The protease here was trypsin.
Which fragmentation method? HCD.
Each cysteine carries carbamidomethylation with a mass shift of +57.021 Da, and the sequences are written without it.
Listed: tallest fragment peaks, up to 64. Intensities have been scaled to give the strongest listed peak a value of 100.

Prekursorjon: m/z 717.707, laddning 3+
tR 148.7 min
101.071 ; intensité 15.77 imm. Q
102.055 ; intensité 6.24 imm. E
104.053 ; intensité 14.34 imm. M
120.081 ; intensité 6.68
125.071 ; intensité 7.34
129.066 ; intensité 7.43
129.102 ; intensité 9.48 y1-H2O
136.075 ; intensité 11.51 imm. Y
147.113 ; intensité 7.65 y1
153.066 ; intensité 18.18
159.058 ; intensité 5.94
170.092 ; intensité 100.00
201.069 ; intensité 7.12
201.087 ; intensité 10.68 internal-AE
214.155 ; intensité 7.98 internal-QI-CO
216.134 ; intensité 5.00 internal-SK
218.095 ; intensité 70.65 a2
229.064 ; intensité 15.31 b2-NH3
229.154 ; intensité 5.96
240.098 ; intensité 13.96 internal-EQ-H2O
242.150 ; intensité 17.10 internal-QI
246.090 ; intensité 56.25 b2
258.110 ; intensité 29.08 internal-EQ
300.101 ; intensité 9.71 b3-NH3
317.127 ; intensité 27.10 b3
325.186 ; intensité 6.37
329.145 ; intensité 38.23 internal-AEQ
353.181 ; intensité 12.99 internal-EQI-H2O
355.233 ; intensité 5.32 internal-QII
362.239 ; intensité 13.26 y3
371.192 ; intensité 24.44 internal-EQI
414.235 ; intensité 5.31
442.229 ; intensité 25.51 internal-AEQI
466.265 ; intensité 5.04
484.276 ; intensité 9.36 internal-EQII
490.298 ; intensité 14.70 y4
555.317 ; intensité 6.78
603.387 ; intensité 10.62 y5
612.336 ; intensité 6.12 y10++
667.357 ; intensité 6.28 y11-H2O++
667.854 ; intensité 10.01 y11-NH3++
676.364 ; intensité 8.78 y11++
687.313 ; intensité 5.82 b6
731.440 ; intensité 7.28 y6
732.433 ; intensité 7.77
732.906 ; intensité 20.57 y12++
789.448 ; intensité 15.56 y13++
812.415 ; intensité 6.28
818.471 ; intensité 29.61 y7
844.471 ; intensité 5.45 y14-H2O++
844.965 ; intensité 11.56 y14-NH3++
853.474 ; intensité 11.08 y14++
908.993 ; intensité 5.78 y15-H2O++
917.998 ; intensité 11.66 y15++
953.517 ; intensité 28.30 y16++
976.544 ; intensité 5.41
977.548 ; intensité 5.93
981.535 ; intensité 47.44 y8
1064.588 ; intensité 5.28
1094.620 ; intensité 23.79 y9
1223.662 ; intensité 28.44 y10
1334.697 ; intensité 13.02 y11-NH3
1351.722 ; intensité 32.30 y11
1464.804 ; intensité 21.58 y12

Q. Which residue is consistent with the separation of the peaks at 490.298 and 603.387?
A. The step is 113.089; leucine or isoleucine (L/I) has residue mass 113.084 and matches it.

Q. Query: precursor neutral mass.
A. First m/z − 1.00728, then × 3: 2150.099 Da.

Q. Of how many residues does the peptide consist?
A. Number of residues: 18.

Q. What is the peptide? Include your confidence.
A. {"NMAEQIIQEIYSQIQSKK": "99%"}